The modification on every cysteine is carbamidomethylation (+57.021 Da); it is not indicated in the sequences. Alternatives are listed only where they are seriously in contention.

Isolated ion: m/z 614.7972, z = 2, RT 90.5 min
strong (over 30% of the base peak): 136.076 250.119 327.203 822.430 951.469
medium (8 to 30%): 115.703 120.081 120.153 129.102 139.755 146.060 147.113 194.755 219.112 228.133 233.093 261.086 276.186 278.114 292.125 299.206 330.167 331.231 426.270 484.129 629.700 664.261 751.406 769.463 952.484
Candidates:
1. NYEAYQEALK (prob. 0.99)
Chemical formula: C55H81N13O19
Calculated mass: 1227.5772 Da
Mass error: +2.2 ppm
Bond coverage: 5 of 9
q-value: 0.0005
Species: Physcomitrium patens
Precursor neutral mass: 1227.580 Da
Residues the ladder does not order: N1-Y2, Y5-E7, A8-L9
Peak identities:
y1-H2O: 129.102
imm. Y: 136.076
y1: 147.113
a2: 250.119
b2-NH3: 261.086
b2: 278.114
y3: 331.231
y6: 751.406
y7: 822.430
y8: 951.469

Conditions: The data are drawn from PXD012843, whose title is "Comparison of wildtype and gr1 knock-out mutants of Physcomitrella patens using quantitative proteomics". Origin (species): Physcomitrium patens. Recorded for this sample: material: protonema; treatment: high light; time: 1 h; mixed genotypes: wild type background (plastid roGFP2 sensor line) and gr1 knockout. Protein digestion was performed with trypsin. The mass spectrometer used was Q Exactive, with HCD as the fragmentation method.